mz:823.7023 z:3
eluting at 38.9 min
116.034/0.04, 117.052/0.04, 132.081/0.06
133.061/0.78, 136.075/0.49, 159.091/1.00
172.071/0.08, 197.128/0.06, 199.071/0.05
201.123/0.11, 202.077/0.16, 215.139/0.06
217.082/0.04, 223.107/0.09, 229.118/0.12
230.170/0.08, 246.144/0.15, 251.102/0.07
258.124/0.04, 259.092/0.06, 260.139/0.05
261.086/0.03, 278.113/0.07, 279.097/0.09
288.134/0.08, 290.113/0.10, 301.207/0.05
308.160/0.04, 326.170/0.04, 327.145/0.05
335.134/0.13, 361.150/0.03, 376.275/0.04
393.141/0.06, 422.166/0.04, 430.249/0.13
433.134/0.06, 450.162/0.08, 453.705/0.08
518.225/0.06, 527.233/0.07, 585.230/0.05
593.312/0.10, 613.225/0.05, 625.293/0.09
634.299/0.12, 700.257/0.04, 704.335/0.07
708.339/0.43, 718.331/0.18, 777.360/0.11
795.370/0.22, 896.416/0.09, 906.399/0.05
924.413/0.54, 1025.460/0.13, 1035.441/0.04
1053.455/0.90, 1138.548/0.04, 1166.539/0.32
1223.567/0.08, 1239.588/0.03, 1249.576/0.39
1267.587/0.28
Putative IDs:
* (tmt)-AEYDSEELTWASYGNYDLN (99%)
Modified residues: a TMT 6/10/11-plex tag on the N-terminus
Monoisotopic mass: 2468.0859 Da
Explained intensity: 82%
Cleavages seen: 11 of 18
Termini: one end was not made by the enzyme
Annotated peaks: {"133.061": "y1", "246.144": "y2", "301.207": "b1", "430.249": "b2", "593.312": "b3", "708.339": "b4", "795.370": "b5", "924.413": "b6", "1053.455": "b7", "1166.539": "b8", "1267.587": "b9", "116.034": "y1-NH3", "229.118": "y2-NH3", "777.360": "b5-H2O", "906.399": "b6-H2O", "1035.441": "b7-H2O", "1249.576": "b9-H2O", "896.416": "a6", "1025.460": "a7", "1138.548": "a8", "1239.588": "a9", "172.071": "GN internal", "197.128": "LT-H2O internal", "199.071": "SE-H2O internal", "215.139": "LT internal", "217.082": "SE internal", "223.107": "SY-CO internal", "251.102": "SY internal", "258.124": "WA internal", "259.092": "EE internal", "260.139": "TW-CO internal", "278.113": "NY internal", "279.097": "YD internal", "288.134": "TW internal", "335.134": "YGN internal", "393.141": "NYD internal", "422.166": "SYGN internal", "450.162": "GNYD internal", "136.075": "immonium Y", "159.091": "immonium W", "230.170": "intact tag"}

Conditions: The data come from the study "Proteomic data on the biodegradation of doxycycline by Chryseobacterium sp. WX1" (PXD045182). Species of origin: Chryseobacterium sp. P567. The sample: strain: WX1; material: cells; time: 24 h; medium: doxycycline degradation medium. Protease used: trypsin. The mass spectrometer used was Orbitrap Exploris 480, with HCD as the fragmentation method.